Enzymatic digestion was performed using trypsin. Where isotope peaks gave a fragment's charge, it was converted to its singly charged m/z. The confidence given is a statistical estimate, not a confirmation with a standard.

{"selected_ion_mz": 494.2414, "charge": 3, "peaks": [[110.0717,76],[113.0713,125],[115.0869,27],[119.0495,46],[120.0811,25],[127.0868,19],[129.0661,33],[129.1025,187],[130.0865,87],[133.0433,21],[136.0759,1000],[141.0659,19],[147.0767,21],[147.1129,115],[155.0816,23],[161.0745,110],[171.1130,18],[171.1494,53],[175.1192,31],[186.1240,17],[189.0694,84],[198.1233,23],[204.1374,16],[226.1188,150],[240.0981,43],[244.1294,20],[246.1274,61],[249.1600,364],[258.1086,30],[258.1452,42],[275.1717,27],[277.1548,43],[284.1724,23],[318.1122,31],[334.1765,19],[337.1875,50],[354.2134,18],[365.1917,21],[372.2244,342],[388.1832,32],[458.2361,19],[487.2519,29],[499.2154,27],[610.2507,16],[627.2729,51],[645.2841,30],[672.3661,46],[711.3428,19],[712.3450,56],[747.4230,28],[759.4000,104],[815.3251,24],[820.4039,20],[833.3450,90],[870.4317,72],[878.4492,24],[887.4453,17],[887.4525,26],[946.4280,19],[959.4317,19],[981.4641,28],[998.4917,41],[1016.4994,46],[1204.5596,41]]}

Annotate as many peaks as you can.
y1 +K = 147.11, y2 +Q = 275.17, y3 +P = 372.22, y4 +D = 487.25, y4 2+ = 244.13, y6 +GK = 672.37, y7 +S = 759.40, y8 +Q = 887.45, y9 +E = 1016.50, y11 +GM = 1204.56, b2 +YL = 277.15, b3 +G = 334.18, y1-H2O = 129.10, y1-NH3 = 130.09, y2-NH3 = 258.15, y3-H2O = 354.21, y8-NH3 = 870.43, y9-H2O = 998.49, a2 = 249.16, int(GM-CO) = 161.07, int(LG) = 171.11, int(GK) = 186.12, int(GM) = 189.07, int(PQ-CO) = 198.12, int(PQ) = 226.12, int(EQ-H2O) = 240.10, int(EQ) = 258.11, int(GME) = 318.11, int(SGKD) = 388.18, immonium Y = 136.08

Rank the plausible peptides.
YLGMEQSGKDPQK
Confidence: 99%

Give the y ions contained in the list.
y1, y2, y3, y4, y6, y7, y8, y9 and y11.

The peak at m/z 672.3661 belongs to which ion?
The signal at m/z 672.3661 corresponds to y6, namely the last 6 residues (GKDPQK), charge 1+.